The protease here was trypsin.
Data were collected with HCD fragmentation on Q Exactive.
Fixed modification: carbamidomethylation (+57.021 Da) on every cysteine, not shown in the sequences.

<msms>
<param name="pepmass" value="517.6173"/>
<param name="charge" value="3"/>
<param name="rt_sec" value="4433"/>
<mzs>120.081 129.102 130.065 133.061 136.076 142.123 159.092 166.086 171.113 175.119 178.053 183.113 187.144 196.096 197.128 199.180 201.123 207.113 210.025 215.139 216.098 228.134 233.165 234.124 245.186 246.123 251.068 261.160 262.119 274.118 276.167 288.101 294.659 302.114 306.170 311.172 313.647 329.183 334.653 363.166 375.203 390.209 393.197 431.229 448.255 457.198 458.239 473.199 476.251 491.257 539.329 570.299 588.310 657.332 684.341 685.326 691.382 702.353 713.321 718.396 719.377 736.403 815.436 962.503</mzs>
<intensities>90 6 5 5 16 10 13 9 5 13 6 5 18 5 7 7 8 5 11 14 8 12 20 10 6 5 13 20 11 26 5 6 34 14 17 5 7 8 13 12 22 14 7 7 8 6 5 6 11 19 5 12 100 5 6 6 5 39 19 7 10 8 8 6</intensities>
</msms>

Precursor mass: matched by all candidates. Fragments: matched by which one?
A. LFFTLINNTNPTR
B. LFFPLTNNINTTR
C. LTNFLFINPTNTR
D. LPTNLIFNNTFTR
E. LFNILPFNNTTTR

C; LTNFLFINPTNTR. Tally of matched b and y ions: 7 for A, 6 for B, 14 for C, 4 for D and 5 for E.

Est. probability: 0.99
Fragment matches:
ion	m/z
F immonium	120.081
y1	175.119
a2	187.144
b2-H2O	197.128
b2	215.139
int(TN)	216.098
int(IN)	228.134
int(FL-CO)	233.165
int(NF-CO)	234.124
int(FL)	261.160
int(NF)	262.119
y2	276.167
y5^2	294.659
b3-H2O	311.172
b3	329.183
int(TNF)	363.166
int(NFL)	375.203
y3	390.209
a4	448.255
b4-H2O	458.239
b4	476.251
y4	491.257
y5-H2O	570.299
y5	588.310
y6-H2O	684.341
y6-NH3	685.326
y6	702.353
b6-H2O	718.396
y12^2	719.377
b6	736.403
y7	815.436
y8	962.503